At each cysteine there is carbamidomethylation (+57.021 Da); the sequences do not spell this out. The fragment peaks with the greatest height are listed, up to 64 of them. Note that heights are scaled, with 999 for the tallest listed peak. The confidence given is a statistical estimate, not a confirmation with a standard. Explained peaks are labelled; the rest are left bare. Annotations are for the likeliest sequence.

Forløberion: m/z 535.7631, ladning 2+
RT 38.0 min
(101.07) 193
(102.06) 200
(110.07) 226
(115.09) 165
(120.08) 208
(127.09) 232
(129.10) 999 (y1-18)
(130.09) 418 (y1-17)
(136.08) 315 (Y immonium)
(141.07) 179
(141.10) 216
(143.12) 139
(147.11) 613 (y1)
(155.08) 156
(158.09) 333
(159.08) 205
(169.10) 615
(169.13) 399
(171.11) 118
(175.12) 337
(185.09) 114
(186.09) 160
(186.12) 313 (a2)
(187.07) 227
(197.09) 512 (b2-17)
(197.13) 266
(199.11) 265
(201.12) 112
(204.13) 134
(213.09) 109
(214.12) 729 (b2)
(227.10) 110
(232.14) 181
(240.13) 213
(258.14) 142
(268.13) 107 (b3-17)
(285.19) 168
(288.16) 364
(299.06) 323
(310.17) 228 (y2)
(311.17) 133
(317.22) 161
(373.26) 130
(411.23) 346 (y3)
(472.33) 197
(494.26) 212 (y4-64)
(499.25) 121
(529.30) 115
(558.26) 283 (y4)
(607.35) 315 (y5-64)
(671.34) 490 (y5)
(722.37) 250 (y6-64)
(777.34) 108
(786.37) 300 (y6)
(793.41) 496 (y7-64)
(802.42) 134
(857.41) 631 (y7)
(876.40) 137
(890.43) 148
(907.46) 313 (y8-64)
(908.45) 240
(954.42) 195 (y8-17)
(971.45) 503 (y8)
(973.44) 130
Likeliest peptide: VNADLM[Oxidation]TYK
Match confidence: very strong
PTMs: oxidation on M6
Precursor error: +0.2 ppm
Share of listed intensity explained: 50%
Cleavages seen: 8 of 8
Protein match: THYLAKOID chloroplastic (D9Q98_002888, A0A9D4TUR0)
Position in protein: 213-221
Taxon: Chlorella vulgaris
Order not shown by the fragments: none

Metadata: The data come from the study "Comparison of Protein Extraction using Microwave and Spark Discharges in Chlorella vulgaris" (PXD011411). Sampled organism(s): Chlorella vulgaris. Conditions of this sample: material: whole cells; treatment: spark discharge; extract: pellet; time: directly processed. The proteins were cleaved with trypsin. Fragmentation was carried out by HCD, with Q Exactive as the instrument.